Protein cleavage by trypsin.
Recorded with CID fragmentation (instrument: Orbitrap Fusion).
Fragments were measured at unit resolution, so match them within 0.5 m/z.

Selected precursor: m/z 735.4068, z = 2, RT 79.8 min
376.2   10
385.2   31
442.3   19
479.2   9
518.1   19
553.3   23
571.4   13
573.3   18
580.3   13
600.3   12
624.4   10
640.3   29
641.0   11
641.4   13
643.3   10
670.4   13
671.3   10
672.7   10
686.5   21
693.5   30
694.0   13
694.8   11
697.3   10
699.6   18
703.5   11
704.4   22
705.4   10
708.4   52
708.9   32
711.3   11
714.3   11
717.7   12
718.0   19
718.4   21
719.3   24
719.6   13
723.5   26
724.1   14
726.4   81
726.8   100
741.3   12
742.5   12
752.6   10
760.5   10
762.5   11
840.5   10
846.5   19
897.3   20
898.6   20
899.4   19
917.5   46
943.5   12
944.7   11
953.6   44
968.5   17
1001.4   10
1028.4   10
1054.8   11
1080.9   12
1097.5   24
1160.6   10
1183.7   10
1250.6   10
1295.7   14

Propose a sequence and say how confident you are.
VLVQLAQM(+15.99)EGPLR
Reliability: 99%

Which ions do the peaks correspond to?
385.2 is y3, 442.3 is y4, 553.3 is b5 or y5-H2O, 571.4 is y5, 624.4 is b6, 718.4 is y6, 726.8 is prec-H2O^2, 752.6 is b7, 846.5 is y7, 899.4 is b8 or y8-H2O, 917.5 is y8, 1028.4 is b9, 1295.7 is b12

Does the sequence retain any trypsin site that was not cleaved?
No site was missed.